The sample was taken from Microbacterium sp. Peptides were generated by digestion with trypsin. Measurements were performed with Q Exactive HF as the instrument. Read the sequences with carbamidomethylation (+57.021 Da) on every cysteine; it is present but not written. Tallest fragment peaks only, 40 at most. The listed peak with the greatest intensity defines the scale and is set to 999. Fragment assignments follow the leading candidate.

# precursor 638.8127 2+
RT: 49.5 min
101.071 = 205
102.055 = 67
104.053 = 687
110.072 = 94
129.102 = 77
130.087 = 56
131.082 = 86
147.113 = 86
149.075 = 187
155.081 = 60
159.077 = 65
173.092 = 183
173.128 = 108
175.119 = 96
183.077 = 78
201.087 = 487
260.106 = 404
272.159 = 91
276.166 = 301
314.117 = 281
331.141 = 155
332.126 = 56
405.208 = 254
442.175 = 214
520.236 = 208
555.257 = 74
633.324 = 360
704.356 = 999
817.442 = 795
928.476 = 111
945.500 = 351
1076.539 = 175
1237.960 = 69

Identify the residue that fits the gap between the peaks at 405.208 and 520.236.
The difference is 115.028, which corresponds to aspartate (D), residue mass 115.027.

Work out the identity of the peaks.
| m/z | ion |
|---|---|
| 175.119 | y1 |
| 276.166 | y2 |
| 405.208 | y3 |
| 520.236 | y4 |
| 633.324 | y5 |
| 704.356 | y6 |
| 817.442 | y7 |
| 945.500 | y8 |
| 1076.539 | y9 |
| 201.087 | b2 |
| 332.126 | b3 |
| 928.476 | y8-NH3 |
| 183.077 | b2-H2O |
| 314.117 | b3-H2O |
| 442.175 | b4-H2O |
| 555.257 | b5-H2O |
| 102.055 | a1 |
| 173.092 | a2 |
| 260.106 | internal-MQ |
| 331.141 | internal-AMQ |
| 101.071 | imm(Q) |
| 104.053 | imm(M) |

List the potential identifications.
1. EAMQLALDETR, probability 99%

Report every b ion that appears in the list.
b2 and b3.

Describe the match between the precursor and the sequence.
The m/z should be 638.8137 in theory, so the error is -1.6 ppm.

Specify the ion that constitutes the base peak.
The peak at m/z 704.356 is assigned to y6, which represents the last 6 residues (ALDETR), charge 1+.

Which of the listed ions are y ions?
y1, y2, y3, y4, y5, y6, y7, y8 and y9.